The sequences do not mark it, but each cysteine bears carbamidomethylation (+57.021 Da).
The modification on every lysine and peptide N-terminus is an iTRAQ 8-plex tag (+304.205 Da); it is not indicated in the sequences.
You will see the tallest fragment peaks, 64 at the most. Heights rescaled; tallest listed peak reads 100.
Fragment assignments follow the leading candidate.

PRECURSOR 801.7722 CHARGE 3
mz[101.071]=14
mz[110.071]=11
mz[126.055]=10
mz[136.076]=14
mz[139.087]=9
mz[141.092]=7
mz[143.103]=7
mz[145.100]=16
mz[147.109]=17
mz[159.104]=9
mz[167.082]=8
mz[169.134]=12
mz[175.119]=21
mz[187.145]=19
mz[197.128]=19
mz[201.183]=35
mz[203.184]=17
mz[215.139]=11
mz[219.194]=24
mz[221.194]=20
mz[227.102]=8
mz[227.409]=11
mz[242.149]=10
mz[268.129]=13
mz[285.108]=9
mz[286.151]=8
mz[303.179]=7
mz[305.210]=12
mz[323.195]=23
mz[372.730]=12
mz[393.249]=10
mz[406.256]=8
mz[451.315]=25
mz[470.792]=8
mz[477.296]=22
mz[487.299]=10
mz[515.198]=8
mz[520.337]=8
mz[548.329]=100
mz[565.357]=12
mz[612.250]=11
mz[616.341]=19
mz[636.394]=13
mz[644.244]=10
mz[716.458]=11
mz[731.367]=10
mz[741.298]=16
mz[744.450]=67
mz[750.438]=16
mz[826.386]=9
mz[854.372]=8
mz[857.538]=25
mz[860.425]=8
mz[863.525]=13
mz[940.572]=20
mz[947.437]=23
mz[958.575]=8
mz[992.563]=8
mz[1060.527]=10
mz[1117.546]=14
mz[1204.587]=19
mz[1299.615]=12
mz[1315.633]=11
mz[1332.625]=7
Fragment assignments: 101.07 imm Q, 169.13 PV-CO internal, 175.12 y1, 187.15 IT-CO internal, 197.13 PV internal, 215.14 IT internal, 242.15 LQ internal, 286.15 y2-NH3, 303.18 y2, 305.21 whole tag, 406.26 b1, 477.30 b2, 487.30 y4, 520.34 a3, 548.33 b3, 616.34 y5, 716.46 a5, 731.37 y6, 744.45 b5, 857.54 b6, 860.43 y7, 940.57 b7-H2O, 947.44 y8, 958.58 b7, 1060.53 y9, 1117.55 y10, 1204.59 y11, 1315.63 y12-NH3, 1332.63 y12
Peptide candidates:
  TAAPVITLQSGLSEDEALQR | 99%
Mods: only the fixed ones
Calculated mass: 2402.2960 Da
Precursor mass error: -0.5 ppm
Intensity explained: 54%
Stretches of unproven order: P4-V5, A17-L18

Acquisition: Sampled organism(s): Capra hircus. Sample conditions: strain: Anhui white goat; material: ovary; itraq mix: prepubertal and pubertal ovaries. For digestion, trypsin was used. MS used: Q Exactive HF.